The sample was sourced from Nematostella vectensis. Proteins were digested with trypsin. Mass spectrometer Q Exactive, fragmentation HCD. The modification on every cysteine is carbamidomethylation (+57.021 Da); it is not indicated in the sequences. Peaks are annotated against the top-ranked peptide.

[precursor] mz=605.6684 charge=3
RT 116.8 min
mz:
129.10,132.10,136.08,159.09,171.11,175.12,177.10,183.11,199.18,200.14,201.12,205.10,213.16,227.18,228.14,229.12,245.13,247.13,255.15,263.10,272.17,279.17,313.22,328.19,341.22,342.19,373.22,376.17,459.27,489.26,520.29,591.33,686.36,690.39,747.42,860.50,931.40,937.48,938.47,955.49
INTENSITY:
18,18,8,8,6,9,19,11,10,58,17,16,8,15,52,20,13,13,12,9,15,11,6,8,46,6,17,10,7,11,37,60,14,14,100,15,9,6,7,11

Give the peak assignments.
y7 747.42, y5 591.33, a2 200.14, b2 228.14, b3 341.22, y4 520.29, y3 373.22, LL internal 227.18, y8 860.50, y2 272.17, y6 690.39, y2-NH3 255.15, b9 955.49, LL-CO internal 199.18, y1 175.12, a3 313.22, b9-H2O 937.48, LG internal 171.11

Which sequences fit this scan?
1. NLLLNGDNTLGVAFTPR (confidence 99%)